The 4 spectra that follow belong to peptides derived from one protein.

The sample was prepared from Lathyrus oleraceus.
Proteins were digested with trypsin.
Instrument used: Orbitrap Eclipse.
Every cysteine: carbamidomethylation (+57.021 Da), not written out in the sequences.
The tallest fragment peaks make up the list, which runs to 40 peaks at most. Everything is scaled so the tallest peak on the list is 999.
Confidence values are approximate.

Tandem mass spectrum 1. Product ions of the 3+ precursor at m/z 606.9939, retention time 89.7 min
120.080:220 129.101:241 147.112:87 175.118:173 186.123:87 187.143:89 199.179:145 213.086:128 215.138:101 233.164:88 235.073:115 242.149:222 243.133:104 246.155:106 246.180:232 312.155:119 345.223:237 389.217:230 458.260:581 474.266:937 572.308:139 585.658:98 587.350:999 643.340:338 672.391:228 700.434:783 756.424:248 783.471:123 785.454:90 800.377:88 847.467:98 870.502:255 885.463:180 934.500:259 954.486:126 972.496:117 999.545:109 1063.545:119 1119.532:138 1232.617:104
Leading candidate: GKGSLEALESM(+15.99)LIEVAR
Conf.: 99%
Fragment matches:
m/z 175.118: y1
m/z 186.123: b2
m/z 215.138: internal-LE-CO
m/z 235.073: internal-SM(+15.99)
m/z 243.133: internal-LE
m/z 246.155: y2
m/z 345.223: y3
m/z 474.266: y4
m/z 572.308: b6
m/z 585.658: p-CH4SO+++
m/z 587.350: y5
m/z 643.340: b7
m/z 700.434: y6
m/z 756.424: b8
m/z 783.471: y7-CH4SO
m/z 847.467: y7
m/z 870.502: y8-CH4SO
m/z 885.463: b9
m/z 934.500: y8
m/z 954.486: b10-H2O
m/z 972.496: b10
m/z 999.545: y9-CH4SO
m/z 1063.545: y9
m/z 1119.532: b11
m/z 1232.617: b12

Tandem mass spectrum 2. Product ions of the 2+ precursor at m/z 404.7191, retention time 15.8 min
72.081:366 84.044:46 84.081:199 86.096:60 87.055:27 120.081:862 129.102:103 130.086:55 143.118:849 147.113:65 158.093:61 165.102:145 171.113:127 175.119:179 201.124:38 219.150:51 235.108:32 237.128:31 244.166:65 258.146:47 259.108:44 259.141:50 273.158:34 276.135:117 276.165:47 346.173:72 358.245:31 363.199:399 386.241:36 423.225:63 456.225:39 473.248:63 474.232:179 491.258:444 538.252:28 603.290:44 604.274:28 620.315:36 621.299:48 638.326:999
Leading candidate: AVFQSTR
Conf.: 99%
Fragment matches:
m/z 72.081: imm. V
m/z 84.044: imm. Q-NH3
m/z 120.081: imm. F
m/z 143.118: a2
m/z 158.093: y1-NH3
m/z 171.113: b2
m/z 175.119: y1
m/z 237.128: y4-H2O++
m/z 259.141: y2-NH3
m/z 276.135: internal-FQ
m/z 276.165: y2
m/z 346.173: y3-NH3
m/z 363.199: y3
m/z 473.248: y4-H2O
m/z 474.232: y4-NH3
m/z 491.258: y4
m/z 620.315: y5-H2O
m/z 621.299: y5-NH3
m/z 638.326: y5
Apparently also in the isolation window: KGSISSNDFEK (3+, m/z 404.54): y1 147.113, b3 273.158, b4 386.241, y3 423.225, y4 538.252

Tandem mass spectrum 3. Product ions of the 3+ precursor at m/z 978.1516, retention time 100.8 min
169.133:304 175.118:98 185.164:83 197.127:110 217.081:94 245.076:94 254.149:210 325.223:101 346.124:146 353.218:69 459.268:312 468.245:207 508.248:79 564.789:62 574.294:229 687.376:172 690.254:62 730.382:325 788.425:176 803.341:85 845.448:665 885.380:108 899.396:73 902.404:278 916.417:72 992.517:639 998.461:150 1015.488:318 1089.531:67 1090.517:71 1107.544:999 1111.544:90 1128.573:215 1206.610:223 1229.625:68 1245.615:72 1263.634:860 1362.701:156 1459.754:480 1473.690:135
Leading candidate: LVNADM(+15.99)NQLLTDEPVGVDFGTLDNGLR
Conf.: 99%
Fragment matches:
m/z 169.133: internal-PV-CO
m/z 175.118: y1
m/z 185.164: a2
m/z 197.127: internal-PV
m/z 217.081: internal-TD
m/z 245.076: internal-DE
m/z 254.149: internal-PVG
m/z 346.124: internal-TDE
m/z 353.218: internal-PVGV
m/z 459.268: y4
m/z 468.245: internal-PVGVD
m/z 574.294: y5
m/z 687.376: y6
m/z 730.382: y14++
m/z 788.425: y7
m/z 845.448: y8
m/z 885.380: b8-NH3
m/z 902.404: b8
m/z 992.517: y9
m/z 998.461: b9-NH3
m/z 1015.488: b9
m/z 1089.531: y10-H2O
m/z 1090.517: y10-NH3
m/z 1107.544: y10
m/z 1111.544: b10-NH3
m/z 1128.573: b10
m/z 1206.610: y11
m/z 1229.625: b11
m/z 1245.615: y12-H2O
m/z 1263.634: y12
m/z 1362.701: y13
m/z 1459.754: y14
m/z 1473.690: b13

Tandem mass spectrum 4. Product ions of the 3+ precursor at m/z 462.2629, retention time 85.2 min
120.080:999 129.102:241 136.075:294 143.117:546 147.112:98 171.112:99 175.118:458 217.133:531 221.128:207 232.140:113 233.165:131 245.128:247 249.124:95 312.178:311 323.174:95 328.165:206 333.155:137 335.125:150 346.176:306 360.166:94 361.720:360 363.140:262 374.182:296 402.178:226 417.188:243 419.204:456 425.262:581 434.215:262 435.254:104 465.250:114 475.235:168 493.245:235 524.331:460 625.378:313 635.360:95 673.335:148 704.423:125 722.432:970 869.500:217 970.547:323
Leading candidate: GLPFTFPTVIHR
Conf.: 99%
Fragment matches:
m/z 120.080: imm. F
m/z 143.117: a2
m/z 171.112: b2
m/z 175.118: y1
m/z 217.133: internal-PF-CO
m/z 221.128: internal-FT-CO
m/z 245.128: internal-PF
m/z 249.124: internal-FT
m/z 312.178: y2
m/z 328.165: internal-PFT-H2O
m/z 346.176: internal-PFT
m/z 361.720: y6++
m/z 425.262: y3
m/z 435.254: y7++
m/z 493.245: internal-PFTF
m/z 524.331: y4
m/z 625.378: y5
m/z 704.423: y6-H2O
m/z 722.432: y6
m/z 869.500: y7
m/z 970.547: y8

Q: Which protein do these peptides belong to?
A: Zinc protease PQQL-like (KIW84_070554, A0A9D4VG01, Pisum sativum).

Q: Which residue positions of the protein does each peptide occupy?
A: LVNADMNQLLTDEPVGVDFGTLDNGLR (22-48), GKGSLEALESMLIEVAR (358-374), GLPFTFPTVIHR (750-761), AVFQSTR (970-976).

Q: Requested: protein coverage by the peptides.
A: 63 of 1019 residues; coverage 6%.